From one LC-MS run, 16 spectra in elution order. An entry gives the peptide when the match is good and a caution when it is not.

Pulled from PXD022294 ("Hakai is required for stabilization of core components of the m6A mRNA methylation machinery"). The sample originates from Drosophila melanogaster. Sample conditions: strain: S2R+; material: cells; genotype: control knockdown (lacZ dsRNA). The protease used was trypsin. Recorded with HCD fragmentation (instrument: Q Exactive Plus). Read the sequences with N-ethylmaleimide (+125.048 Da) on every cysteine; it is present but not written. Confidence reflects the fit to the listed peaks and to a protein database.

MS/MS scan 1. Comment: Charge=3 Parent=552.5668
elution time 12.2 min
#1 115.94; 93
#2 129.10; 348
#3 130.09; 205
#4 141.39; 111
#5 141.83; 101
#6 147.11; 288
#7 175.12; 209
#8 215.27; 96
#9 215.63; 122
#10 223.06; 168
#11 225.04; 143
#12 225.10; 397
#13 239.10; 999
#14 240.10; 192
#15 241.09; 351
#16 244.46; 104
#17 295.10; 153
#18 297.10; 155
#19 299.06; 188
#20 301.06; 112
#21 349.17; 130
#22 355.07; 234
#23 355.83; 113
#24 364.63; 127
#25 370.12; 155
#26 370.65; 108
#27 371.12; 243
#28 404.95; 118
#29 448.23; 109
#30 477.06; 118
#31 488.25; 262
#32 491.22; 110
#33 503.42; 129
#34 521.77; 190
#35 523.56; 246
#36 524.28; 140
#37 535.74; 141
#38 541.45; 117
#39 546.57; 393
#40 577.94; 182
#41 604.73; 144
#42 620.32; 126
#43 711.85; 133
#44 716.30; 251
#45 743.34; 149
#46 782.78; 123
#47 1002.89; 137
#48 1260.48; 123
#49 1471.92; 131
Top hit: SHDNNDESHTAVSDK [0.85]
Explained intensity: 29%
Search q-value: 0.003
Precursor neutral mass: 1654.679 Da
Residues whose order the peaks leave open: D3-H9, T10-A11, S13-D14
Fragment assignments: b2 = 225.10, precursor-H2O^3+ = 546.57, y1-H2O = 129.10, y1 = 147.11, y13^2+ = 716.30, y14^3+ = 523.56, y1-NH3 = 130.09, b11^2+ = 604.73, y10-H2O^2+ = 535.74, y3 = 349.17, y6 = 620.32

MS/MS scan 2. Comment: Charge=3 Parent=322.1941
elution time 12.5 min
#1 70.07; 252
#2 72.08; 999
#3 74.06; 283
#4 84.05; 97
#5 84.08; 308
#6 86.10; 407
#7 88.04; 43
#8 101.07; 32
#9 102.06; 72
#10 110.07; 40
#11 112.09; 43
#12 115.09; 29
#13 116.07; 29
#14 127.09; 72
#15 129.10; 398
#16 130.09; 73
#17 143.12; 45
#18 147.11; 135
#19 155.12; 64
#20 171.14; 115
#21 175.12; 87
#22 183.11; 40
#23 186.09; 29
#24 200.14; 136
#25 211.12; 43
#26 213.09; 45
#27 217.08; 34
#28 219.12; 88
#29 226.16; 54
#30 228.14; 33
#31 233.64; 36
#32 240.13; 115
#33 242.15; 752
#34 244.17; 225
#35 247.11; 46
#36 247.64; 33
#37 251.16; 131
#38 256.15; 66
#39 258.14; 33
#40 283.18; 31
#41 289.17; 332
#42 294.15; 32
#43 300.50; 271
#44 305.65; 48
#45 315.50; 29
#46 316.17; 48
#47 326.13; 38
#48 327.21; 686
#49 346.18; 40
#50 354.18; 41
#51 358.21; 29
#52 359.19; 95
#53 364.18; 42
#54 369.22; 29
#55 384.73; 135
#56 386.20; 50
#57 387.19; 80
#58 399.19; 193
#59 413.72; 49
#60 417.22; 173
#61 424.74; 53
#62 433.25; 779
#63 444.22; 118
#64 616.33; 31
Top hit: VPDKRPPR [0.80]
Precursor neutral mass: 963.560 Da
Fragment assignments: imm(V) = 72.08, y7^2+ = 433.25, y5^2+ = 327.21, y7^3+ = 289.17, imm(K-NH3) = 84.08, imm(P) = 70.07, y6^2+ = 384.73, y1 = 175.12, y7-NH3^2+ = 424.74, imm(R-NH3) = 112.09, imm(D) = 88.04, y3 = 369.22

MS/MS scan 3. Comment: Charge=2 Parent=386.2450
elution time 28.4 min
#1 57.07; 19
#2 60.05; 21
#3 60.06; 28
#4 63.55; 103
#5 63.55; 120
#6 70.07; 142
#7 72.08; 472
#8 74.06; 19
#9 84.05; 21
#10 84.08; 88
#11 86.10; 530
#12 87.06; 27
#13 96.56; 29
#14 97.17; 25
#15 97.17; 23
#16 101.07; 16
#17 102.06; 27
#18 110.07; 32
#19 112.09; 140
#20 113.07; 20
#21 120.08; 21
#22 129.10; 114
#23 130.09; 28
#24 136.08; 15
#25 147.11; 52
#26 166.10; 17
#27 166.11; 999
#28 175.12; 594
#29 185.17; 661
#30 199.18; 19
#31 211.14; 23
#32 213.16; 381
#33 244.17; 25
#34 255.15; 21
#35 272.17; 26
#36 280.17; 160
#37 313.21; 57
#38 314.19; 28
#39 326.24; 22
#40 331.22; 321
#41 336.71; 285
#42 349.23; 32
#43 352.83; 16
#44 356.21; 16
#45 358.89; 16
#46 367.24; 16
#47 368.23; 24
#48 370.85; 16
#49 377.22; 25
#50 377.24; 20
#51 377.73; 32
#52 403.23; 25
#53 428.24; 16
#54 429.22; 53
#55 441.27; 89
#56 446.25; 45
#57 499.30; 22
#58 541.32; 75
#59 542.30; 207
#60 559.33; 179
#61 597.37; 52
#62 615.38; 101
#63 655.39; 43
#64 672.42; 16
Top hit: no confident match
Precursor neutral mass: 770.475 Da

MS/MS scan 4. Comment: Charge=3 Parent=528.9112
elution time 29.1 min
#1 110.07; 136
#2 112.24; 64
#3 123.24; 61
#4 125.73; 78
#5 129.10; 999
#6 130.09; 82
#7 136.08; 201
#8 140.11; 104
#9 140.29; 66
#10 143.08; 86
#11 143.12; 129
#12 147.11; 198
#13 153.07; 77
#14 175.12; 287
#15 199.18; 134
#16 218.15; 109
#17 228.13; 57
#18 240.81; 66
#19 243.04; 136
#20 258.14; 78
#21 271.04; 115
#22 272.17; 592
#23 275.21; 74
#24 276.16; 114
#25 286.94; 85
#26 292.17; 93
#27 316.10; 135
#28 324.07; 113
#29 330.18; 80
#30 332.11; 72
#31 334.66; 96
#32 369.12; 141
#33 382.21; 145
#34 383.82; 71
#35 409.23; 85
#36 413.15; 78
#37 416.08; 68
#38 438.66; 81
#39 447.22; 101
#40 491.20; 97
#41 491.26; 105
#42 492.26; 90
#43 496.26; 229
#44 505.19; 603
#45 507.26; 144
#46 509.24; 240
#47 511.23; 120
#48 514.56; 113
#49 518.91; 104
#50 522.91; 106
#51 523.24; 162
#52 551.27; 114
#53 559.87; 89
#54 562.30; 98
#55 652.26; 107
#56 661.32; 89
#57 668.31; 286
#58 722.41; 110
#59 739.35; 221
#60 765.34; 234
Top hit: not identified
Precursor neutral mass: 1583.712 Da

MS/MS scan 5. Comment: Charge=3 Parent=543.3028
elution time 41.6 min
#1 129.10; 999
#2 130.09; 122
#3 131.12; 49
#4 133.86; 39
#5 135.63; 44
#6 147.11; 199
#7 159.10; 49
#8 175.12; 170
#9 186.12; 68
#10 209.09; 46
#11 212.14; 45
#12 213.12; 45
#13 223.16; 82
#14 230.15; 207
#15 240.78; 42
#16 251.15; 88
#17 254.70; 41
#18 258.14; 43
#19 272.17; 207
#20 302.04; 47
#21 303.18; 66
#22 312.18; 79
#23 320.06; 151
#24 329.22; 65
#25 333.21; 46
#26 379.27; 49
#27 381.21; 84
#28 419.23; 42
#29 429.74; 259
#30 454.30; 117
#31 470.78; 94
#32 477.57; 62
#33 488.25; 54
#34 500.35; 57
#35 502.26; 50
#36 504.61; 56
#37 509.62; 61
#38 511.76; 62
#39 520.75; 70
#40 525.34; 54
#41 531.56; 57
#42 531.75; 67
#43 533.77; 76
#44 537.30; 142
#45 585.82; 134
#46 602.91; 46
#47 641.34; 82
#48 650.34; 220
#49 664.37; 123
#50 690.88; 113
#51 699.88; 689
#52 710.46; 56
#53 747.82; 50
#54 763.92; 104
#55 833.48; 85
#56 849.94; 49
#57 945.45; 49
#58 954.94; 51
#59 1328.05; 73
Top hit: TKVETETEKQPPIK [0.99]
Explained intensity: 54%
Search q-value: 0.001
Precursor neutral mass: 1626.887 Da
Residues whose order the peaks leave open: T5-E6, T7-E8, K9-Q10, P11-I13
Fragment assignments: y1-H2O = 129.10, y12^2+ = 699.88, y11^2+ = 650.34, b2 = 230.15, y1 = 147.11, precursor-H2O^3+ = 537.30, y10^2+ = 585.82, y1-NH3 = 130.09, y4 = 454.30, y12-H2O^2+ = 690.88, y13^2+ = 763.92, y8^2+ = 470.78, y11-H2O^2+ = 641.34, b3 = 329.22, y13^3+ = 509.62, y6 = 710.46, b2-NH3 = 213.12, b2-H2O = 212.14

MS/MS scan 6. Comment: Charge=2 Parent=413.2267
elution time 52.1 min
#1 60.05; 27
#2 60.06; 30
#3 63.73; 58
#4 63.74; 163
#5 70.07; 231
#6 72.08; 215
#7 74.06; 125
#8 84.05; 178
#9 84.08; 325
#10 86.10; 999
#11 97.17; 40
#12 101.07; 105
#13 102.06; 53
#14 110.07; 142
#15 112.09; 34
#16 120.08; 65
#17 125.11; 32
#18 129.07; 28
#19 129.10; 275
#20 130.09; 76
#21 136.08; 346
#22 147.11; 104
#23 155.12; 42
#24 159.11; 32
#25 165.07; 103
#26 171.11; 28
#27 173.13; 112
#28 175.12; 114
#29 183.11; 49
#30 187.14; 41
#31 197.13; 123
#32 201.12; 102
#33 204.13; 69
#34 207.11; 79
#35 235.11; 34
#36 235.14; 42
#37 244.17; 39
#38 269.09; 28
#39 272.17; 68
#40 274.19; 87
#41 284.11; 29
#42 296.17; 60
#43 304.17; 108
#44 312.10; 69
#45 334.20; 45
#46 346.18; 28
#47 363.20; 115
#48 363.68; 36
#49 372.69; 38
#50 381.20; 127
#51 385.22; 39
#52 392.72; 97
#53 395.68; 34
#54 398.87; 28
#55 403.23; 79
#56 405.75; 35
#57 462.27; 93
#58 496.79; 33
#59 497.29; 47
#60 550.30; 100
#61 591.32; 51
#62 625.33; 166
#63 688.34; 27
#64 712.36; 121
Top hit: LSYVSTR [0.85]
Explained intensity: 41%
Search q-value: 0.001
Precursor neutral mass: 824.439 Da
Residues whose order the peaks leave open: S5-T6
Fragment assignments: imm(L/I) = 86.10, imm(Y) = 136.08, imm(V) = 72.08, y5 = 625.33, imm(T) = 74.06, y6 = 712.36, y3 = 363.20, y1 = 175.12, a2 = 173.13, b2 = 201.12, y4 = 462.27, b2-H2O = 183.11, imm(R-NH3) = 112.09, b3-H2O = 346.18, imm(S) = 60.05

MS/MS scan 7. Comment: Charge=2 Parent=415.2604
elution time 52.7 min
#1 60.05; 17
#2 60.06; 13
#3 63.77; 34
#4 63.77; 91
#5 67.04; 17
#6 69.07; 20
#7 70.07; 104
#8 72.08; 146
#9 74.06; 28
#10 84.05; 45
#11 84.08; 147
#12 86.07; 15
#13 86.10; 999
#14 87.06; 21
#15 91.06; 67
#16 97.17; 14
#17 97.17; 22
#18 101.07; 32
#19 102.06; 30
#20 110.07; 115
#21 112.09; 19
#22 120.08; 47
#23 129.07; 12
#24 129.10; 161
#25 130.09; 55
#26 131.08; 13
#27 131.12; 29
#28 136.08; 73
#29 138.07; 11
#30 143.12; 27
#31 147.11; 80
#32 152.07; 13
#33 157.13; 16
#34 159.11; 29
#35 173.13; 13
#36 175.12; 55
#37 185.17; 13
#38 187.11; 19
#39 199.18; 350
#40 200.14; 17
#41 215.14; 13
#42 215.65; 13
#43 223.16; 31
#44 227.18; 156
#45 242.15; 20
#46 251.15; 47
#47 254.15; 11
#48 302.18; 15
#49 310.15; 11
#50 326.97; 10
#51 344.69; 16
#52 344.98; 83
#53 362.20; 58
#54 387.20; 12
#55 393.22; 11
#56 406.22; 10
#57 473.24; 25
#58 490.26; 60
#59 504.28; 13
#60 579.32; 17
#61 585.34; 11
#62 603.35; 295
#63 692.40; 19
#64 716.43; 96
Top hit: ILIQGGTK [0.85]
Explained intensity: 65%
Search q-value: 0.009
Precursor neutral mass: 828.506 Da
Residues whose order the peaks leave open: G5-T7
Fragment assignments: imm(L/I) = 86.10, a2 = 199.18, y6 = 603.35, y1-H2O = 129.10, b2 = 227.18, imm(K-NH3) = 84.08, y7 = 716.43, y1 = 147.11, y5 = 490.26, y4 = 362.20, y1-NH3 = 130.09, imm(Q-NH3) = 84.05, imm(Q) = 101.07, imm(T) = 74.06, y5-NH3 = 473.24, internal-IQ = 242.15, y6^2+ = 302.18, y6-H2O = 585.34

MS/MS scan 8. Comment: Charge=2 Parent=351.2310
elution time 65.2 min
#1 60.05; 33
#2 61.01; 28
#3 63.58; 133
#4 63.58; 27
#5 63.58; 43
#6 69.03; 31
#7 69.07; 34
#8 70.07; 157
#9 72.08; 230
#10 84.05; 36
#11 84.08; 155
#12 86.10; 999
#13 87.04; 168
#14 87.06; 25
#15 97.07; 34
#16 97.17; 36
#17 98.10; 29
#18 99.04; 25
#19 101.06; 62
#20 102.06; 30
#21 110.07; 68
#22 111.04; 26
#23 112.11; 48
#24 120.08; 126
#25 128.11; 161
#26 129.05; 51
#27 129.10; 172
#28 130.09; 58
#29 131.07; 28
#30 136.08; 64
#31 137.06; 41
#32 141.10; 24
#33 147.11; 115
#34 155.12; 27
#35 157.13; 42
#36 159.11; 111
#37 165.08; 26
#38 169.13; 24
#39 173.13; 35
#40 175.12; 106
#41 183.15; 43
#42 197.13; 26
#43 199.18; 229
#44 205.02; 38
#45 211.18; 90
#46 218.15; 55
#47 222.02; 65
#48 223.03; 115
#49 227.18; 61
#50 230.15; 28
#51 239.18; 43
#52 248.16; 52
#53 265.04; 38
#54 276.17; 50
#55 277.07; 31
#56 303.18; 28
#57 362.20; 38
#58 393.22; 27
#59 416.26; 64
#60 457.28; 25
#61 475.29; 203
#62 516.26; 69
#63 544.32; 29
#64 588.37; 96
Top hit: no peptide assigned
Precursor neutral mass: 700.447 Da

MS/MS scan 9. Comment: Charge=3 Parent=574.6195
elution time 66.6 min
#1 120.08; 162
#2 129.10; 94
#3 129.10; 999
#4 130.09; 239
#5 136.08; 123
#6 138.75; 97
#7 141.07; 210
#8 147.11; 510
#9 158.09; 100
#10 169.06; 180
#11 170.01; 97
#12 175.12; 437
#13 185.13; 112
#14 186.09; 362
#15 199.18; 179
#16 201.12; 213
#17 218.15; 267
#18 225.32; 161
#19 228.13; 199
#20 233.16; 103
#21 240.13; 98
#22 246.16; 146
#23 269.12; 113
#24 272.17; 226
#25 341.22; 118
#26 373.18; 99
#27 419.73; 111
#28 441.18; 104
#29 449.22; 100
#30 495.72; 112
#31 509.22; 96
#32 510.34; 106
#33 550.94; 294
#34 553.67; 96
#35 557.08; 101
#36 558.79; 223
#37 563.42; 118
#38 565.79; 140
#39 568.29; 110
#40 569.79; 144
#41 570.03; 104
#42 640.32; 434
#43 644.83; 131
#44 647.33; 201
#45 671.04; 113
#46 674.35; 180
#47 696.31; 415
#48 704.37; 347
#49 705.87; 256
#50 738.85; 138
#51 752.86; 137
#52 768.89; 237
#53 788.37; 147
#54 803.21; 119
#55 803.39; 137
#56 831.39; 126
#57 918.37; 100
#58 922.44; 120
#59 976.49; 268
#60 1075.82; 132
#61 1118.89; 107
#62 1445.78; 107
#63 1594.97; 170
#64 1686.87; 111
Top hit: ANEKYGRDDIDNIAK [0.99]
Explained intensity: 44%
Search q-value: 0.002
Precursor neutral mass: 1720.837 Da
Residues whose order the peaks leave open: G6-N12
Fragment assignments: y1-H2O = 129.10, y1 = 147.11, y11^2+ = 640.32, b12^2+ = 696.31, b2 = 186.09, y12^2+ = 704.37, y14^3+ = 550.94, y2 = 218.15, y1-NH3 = 130.09, y13^2+ = 768.89, y10^2+ = 558.79, y2-NH3 = 201.12, b2-NH3 = 169.06, b14^2+ = 788.37, b13^2+ = 752.86, imm(Y) = 136.08, a2 = 158.09

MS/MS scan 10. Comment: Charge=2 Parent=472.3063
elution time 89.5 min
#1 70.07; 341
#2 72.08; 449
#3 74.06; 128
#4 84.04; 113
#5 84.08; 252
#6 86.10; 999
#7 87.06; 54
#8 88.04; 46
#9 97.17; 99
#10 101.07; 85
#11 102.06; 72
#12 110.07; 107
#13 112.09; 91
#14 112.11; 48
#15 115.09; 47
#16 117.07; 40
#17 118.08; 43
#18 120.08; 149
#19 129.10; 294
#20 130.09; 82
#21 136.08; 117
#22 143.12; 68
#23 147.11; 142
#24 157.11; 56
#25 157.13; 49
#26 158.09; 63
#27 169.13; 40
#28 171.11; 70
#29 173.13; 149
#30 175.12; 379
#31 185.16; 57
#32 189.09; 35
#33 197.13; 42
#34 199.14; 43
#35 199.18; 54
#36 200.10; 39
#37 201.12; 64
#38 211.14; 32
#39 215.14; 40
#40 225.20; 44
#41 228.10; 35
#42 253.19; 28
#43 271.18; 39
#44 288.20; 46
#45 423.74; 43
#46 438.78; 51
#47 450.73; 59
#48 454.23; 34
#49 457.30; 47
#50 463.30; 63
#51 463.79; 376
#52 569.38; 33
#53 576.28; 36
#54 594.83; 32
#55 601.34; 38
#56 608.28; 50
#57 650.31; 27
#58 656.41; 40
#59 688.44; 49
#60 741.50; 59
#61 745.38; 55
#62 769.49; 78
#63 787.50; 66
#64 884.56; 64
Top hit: RVLSISIR [0.75]
Precursor neutral mass: 942.598 Da
Fragment assignments: imm(L/I) = 86.10, imm(V) = 72.08, y1 = 175.12, precursor-NH3^2+ = 463.79, internal-LS-CO = 173.13, imm(R-NH3) = 112.09, b7 = 769.49, y7 = 787.50, internal-LS = 201.12, precursor-H2O^2+ = 463.30, y1-NH3 = 158.09, a7 = 741.50, y1-H2O = 157.11, y6 = 688.44, y2 = 288.20, b6 = 656.41, y2-NH3 = 271.18, b5 = 569.38

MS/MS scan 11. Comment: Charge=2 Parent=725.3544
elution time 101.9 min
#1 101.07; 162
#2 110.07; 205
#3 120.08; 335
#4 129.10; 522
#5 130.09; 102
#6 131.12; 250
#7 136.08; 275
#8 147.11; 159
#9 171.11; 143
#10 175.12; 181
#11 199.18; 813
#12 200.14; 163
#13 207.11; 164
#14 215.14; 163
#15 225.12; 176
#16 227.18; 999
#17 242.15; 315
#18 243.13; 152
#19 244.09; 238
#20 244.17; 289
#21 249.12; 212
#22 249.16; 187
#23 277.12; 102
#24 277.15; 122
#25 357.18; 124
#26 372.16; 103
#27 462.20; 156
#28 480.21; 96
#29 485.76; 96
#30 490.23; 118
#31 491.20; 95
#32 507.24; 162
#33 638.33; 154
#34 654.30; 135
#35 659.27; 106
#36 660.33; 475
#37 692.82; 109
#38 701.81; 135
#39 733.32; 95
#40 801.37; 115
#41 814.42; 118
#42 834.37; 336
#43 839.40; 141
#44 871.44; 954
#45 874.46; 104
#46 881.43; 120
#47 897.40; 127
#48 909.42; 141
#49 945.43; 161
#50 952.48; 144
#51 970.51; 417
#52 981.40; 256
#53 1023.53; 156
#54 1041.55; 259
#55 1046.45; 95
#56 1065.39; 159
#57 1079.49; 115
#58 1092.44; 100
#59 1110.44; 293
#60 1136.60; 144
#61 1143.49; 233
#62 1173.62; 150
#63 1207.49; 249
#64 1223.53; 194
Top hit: SSSFAVGSFNYRK [0.85]
Explained intensity: 29%
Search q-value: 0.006
Precursor neutral mass: 1448.694 Da
Residues whose order the peaks leave open: S3-F4, S8-R12
Fragment assignments: y7 = 871.44, y1-H2O = 129.10, y8 = 970.51, imm(F) = 120.08, imm(Y) = 136.08, y9 = 1041.55, b3-H2O = 244.09, y1 = 147.11, y9-H2O = 1023.53, b5-H2O = 462.20, y11^2+ = 638.33, y6 = 814.42, y1-NH3 = 130.09, b5 = 480.21, y8^2+ = 485.76

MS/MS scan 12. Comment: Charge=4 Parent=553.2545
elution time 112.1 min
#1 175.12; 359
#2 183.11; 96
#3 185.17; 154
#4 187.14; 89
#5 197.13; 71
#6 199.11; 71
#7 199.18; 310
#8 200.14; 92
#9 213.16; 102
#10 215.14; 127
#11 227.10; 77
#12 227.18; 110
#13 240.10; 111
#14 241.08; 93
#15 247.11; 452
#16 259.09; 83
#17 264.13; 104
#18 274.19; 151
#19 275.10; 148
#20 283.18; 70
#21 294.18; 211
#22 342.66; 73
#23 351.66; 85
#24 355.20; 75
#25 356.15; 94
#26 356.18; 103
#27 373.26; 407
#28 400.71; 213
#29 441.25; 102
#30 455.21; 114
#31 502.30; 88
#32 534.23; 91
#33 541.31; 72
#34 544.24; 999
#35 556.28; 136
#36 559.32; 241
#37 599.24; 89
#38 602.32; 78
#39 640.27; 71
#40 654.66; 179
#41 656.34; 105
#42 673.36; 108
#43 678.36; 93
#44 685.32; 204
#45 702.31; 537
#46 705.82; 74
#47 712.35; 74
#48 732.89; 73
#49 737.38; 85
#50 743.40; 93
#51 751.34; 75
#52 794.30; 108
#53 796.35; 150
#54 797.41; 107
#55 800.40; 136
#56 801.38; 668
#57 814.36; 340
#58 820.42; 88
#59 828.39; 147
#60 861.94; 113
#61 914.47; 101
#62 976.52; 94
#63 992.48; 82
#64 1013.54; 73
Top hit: no peptide assigned
Precursor neutral mass: 2208.989 Da

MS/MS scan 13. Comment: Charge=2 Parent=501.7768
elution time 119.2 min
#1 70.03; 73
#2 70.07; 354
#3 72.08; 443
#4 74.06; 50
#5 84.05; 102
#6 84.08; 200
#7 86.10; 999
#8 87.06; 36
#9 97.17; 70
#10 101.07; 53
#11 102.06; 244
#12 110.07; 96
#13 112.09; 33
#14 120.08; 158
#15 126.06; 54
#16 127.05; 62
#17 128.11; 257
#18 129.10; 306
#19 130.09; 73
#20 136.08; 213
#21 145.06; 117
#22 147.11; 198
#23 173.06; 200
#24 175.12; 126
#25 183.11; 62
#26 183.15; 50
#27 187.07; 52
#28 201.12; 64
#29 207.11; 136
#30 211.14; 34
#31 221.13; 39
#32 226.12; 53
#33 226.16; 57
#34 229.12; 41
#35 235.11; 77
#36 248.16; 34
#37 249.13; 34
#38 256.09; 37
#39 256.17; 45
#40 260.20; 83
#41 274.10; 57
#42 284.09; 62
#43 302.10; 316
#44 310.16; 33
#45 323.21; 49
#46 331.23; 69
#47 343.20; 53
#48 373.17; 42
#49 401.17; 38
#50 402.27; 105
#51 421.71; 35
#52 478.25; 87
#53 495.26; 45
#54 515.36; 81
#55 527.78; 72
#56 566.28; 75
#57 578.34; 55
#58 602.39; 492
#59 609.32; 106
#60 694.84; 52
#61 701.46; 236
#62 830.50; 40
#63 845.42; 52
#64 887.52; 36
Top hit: KLCMAALK [0.60]
Precursor neutral mass: 1001.539 Da
Fragment assignments: imm(L/I) = 86.10, y1-H2O = 129.10, imm(K-NH3) = 84.08, y1 = 147.11, y4 = 402.27, y2 = 260.20, y1-NH3 = 130.09, y3 = 331.23

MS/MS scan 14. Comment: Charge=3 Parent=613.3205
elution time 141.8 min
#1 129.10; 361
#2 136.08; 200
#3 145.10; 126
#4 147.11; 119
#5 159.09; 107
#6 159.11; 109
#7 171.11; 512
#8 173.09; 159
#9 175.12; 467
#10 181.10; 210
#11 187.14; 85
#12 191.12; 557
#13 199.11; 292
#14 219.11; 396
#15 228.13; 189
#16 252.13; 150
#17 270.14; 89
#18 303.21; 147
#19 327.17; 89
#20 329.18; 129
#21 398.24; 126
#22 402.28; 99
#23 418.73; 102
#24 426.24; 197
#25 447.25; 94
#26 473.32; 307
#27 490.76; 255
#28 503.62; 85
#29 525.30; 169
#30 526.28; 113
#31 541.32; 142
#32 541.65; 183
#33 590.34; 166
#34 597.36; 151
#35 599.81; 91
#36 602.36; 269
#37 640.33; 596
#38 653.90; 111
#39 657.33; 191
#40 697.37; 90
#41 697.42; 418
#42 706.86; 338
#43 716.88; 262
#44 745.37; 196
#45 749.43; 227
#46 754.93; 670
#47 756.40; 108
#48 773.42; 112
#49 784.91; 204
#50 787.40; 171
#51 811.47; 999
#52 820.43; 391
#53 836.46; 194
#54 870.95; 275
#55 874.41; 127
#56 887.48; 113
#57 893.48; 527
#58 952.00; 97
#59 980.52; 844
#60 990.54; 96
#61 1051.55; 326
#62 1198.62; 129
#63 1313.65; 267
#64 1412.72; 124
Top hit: PTAGVVDFASGSFEAVKR [0.90]
Explained intensity: 67%
Precursor neutral mass: 1836.940 Da
Residues whose order the peaks leave open: none
Fragment assignments: y9 = 980.52, b7 = 640.33, internal-FA-CO = 191.12, y8 = 893.48, a2 = 171.11, y1 = 175.12, internal-FA = 219.11, y16^2+ = 820.43, y13^2+ = 706.86, y10 = 1051.55, y4 = 473.32, b2 = 199.11, y17^2+ = 870.95, y5 = 602.36, y12 = 1313.65, y9^2+ = 490.76, y6 = 749.43, b2-H2O = 181.10, y15^2+ = 784.91, b5 = 426.24, y7 = 836.46, y12^2+ = 657.33, internal-AGV = 228.13, b8 = 787.40, b6 = 525.30, internal-TA = 173.09, b3-H2O = 252.13, y2 = 303.21, y11 = 1198.62, internal-TAGV = 329.18, internal-TA-CO = 145.10, a5 = 398.24, y13 = 1412.72, y10^2+ = 526.28, y14^2+ = 756.40, y7^2+ = 418.73, y3 = 402.28, y8^2+ = 447.25, y11^2+ = 599.81, b3 = 270.14, b4 = 327.17

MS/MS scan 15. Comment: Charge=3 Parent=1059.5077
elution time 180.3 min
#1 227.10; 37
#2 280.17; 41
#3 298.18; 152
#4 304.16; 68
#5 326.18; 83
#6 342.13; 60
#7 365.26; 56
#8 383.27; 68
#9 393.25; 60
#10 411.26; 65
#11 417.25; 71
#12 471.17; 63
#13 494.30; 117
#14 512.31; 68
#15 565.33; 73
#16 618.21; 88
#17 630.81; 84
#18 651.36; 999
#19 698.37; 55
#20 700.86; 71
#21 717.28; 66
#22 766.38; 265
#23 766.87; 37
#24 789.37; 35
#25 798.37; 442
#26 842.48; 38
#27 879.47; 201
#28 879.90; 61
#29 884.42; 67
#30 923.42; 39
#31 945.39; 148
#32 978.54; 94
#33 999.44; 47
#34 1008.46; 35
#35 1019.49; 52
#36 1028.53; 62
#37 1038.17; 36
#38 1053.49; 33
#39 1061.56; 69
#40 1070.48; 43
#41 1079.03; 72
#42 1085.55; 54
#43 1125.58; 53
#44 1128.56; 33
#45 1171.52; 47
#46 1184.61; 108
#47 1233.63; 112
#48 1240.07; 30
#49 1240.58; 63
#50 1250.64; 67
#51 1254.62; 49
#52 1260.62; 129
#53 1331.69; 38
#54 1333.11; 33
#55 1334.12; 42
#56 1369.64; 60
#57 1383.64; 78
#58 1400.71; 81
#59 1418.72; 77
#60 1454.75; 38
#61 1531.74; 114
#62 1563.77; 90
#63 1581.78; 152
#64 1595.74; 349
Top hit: no reliable match
Precursor neutral mass: 3175.501 Da

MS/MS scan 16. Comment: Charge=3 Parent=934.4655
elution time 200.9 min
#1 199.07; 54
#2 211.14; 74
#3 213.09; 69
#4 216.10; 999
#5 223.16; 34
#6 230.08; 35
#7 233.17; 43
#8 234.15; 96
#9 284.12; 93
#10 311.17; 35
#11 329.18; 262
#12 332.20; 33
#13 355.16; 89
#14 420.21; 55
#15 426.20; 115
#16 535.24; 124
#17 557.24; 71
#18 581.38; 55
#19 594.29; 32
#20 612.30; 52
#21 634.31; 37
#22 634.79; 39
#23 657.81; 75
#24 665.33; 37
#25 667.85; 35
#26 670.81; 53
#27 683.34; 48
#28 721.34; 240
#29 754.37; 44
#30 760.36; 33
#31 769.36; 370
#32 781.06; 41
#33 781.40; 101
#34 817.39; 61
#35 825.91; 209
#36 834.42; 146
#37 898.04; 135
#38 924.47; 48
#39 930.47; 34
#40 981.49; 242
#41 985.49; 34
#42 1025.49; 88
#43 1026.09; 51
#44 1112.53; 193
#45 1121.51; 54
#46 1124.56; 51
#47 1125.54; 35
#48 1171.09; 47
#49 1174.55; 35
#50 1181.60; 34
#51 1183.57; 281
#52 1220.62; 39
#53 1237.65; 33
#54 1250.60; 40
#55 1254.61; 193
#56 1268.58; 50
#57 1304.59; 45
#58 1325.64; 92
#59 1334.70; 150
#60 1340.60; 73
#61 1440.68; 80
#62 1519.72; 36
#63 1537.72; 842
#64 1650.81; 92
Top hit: unknown
Precursor neutral mass: 2800.375 Da
Several fragments fit a peptide of similar m/z: SQLPDAAAMFLSVDADSK, 2+, precursor 933.45. Ions: b2 = 216.10, y2 = 234.15, b3 = 329.18, y4 = 420.21, y5 = 535.24, b6 = 612.30, y6 = 634.31, b7 = 683.34, y7 = 721.34, b8 = 754.37, y8 = 834.42, y9 = 981.49, y10 = 1112.53, y11 = 1183.57, y12 = 1254.61, y13 = 1325.64, y14 = 1440.68, y15 = 1537.72, y16 = 1650.81